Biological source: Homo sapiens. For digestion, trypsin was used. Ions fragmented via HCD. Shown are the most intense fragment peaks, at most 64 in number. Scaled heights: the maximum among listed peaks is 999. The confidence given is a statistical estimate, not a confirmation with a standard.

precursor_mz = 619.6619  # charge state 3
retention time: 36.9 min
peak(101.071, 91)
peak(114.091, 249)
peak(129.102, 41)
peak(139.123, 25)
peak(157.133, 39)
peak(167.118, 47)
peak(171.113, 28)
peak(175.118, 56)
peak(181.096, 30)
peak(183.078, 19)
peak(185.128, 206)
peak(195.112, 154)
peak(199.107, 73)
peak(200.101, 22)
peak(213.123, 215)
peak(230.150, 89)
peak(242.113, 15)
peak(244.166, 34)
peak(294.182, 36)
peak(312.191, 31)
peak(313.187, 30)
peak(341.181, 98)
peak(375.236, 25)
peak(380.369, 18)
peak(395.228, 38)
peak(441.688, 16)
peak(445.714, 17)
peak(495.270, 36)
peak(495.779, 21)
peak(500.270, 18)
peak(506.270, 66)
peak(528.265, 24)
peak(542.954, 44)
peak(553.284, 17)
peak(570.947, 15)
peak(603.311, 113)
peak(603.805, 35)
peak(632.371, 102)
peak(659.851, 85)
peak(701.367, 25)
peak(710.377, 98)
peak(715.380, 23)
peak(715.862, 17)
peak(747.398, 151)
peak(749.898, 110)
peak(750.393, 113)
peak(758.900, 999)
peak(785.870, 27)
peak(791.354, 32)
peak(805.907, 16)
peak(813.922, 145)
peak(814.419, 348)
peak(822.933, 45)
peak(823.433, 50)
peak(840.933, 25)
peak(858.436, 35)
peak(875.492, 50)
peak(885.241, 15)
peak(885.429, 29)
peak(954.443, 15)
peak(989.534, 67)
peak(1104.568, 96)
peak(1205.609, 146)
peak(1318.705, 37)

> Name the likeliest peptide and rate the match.
(ac)-VAQPTITDNKDGTVTVR 0.99

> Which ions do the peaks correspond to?
- Q immonium, 101.07
- a1, 114.09
- internal-PT-CO, 171.11
- y1, 175.12
- internal-PT-H2O, 181.10
- a2, 185.13
- b2-H2O, 195.11
- internal-PT, 199.11
- internal-AQ, 200.10
- b2, 213.12
- internal-PTI-H2O, 294.18
- internal-PTI, 312.19
- a3, 313.19
- b3, 341.18
- y3, 375.24
- y9^2, 495.27
- y14^3, 506.27
- internal-PTITD, 528.27
- y11^2, 603.31
- y6, 632.37
- y12^2, 659.85
- y13-H2O^2, 701.37
- y13^2, 710.38
- y7, 747.40
- y14-H2O^2, 749.90
- y14-NH3^2, 750.39
- y14^2, 758.90
- y15-H2O^2, 813.92
- y15-NH3^2, 814.42
- y15^2, 822.93
- y15^2 M+1, 823.43
- y8, 875.49
- y9, 989.53
- y10, 1104.57
- y11, 1205.61
- y12, 1318.71